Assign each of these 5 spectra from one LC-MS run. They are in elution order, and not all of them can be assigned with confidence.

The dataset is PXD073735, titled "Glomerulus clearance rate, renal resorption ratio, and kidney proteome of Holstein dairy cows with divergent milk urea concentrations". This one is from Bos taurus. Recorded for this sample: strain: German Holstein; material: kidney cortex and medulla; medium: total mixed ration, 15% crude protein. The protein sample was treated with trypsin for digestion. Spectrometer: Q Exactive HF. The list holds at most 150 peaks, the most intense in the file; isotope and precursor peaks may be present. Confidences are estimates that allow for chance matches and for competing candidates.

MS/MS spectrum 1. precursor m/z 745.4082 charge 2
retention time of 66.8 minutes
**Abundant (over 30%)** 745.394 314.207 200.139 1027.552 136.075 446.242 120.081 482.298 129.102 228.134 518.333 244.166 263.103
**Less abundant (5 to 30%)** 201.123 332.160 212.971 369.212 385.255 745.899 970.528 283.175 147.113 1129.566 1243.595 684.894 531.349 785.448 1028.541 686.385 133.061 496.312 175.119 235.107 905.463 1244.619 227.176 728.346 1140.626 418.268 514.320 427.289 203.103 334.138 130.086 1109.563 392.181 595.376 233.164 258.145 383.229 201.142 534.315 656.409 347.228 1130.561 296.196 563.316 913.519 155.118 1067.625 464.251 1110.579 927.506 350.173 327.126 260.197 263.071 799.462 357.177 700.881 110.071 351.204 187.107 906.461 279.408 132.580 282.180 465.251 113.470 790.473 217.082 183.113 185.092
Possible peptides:
- TTFIGGQESALPLR: 99%
Share of listed intensity explained: 18% | Neutral mass: 1488.802 Da
Identified fragments:
Imm-F: 120.081
y1: 175.119
b2-H2O: 185.092
b2: 203.103
b3-H2O: 332.160
b3: 350.173
y3: 385.255
y6: 656.409
y7: 785.448
y8: 913.519
y9: 970.528
y10: 1027.552
y11: 1140.626

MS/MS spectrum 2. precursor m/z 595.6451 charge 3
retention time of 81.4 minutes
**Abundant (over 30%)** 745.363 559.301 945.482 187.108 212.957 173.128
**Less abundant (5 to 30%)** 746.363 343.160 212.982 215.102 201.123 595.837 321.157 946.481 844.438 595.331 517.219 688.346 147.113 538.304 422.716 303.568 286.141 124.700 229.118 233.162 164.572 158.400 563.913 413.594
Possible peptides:
- DVQIGDIVTVGEC[Propionamide]RPL: 90%
Share of listed intensity explained: 67% | Neutral mass: 1783.913 Da
Identified fragments:
int(VT-CO): 173.128
a2: 187.108
int(VT): 201.123
b2: 215.102
int(DI): 229.118
int(IGD): 286.141
b3: 343.160
y7^2: 422.716
int(GEC[Propionamide]R): 517.219
y4: 559.301
y5: 688.346
y6: 745.363
y6 13C: 746.363
y7: 844.438
y8: 945.482
y8 13C: 946.481

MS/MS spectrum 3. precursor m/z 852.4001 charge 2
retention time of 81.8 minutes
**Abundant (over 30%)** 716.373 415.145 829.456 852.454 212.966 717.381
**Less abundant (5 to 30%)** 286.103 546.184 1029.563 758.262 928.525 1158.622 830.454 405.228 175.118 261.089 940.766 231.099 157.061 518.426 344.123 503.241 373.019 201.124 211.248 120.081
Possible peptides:
- [Formyl]-GAEEMETVIPVDVMR: 90%
Share of listed intensity explained: 77% | Neutral mass: 1702.786 Da
Identified fragments:
b2: 157.061
y1: 175.118
int(TV): 201.124
int(ET): 231.099
int(EM): 261.089
b3: 286.103
y3: 405.228
b4: 415.145
b5: 546.184
y6: 716.373
y6 13C: 717.381
b7-H2O: 758.262
y7: 829.456
y7 13C: 830.454
y8: 928.525
y9: 1029.563
y10: 1158.622

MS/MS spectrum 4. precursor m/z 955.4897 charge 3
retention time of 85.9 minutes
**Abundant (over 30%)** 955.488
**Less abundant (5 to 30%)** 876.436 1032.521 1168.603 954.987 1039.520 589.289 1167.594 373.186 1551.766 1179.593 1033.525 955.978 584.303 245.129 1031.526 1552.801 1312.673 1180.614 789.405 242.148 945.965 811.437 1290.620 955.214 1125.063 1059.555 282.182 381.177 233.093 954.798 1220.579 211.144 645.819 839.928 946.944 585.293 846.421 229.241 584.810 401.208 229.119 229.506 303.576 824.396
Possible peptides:
- FGLSSGLSNPAPLAPFQFGVSSLGQQEK with an M+1 precursor: 80%
- FGLSSGLSN[Deamidated]PAPLAPFQFGVSSLGQQEK: 10%
Neutral mass: 2863.447 Da (M+1 peak)
Identified fragments for the first candidate:
int(PFQ): 373.186
y5: 589.289
y12-NH3^2: 645.819
y7: 789.405
y8: 876.436
y10: 1032.521
y10 13C: 1033.525
y11: 1179.593
y12-NH3: 1290.620
b14: 1312.673
y14: 1551.766

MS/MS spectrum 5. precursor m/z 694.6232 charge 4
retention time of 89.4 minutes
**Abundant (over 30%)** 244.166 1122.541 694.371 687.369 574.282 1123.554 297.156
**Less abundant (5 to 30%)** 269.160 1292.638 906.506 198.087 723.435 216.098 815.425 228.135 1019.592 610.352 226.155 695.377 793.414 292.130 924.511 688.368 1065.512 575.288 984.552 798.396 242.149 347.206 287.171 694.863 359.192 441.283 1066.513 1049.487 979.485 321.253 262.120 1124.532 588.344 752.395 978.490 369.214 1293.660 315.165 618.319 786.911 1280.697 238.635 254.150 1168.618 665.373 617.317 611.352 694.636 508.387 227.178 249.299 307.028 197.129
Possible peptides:
- AGSVPSLAAGLLFGGLAGLGSYQLSQDPK with an M+1 precursor: 90%
Share of listed intensity explained: 74% | Neutral mass: 2774.464 Da (M+1 peak)
Identified fragments:
int(VP): 197.129
b3-H2O: 198.087
b3: 216.098
y2-H2O: 226.155
int(GGL): 228.135
int(QL): 242.149
y2: 244.166
int(FGG): 262.120
a4: 287.171
int(YQ): 292.130
b4-H2O: 297.156
b4: 315.165
y3: 359.192
int(PSLA): 369.214
y5: 574.282
y5 13C: 575.288
y11^2: 618.319
y6: 687.369
y6 13C: 688.368
p^4: 694.371
y16-H2O^2: 786.911
b10-H2O: 793.414
y7-NH3: 798.396
y7: 815.425
b11-H2O: 906.506
b11: 924.511
y8: 978.490
y8 13C: 979.485
b12-H2O: 1019.592
y9: 1065.512
y9 13C: 1066.513
y10: 1122.541
y10 13C: 1123.554
b15-H2O: 1280.697
y12: 1292.638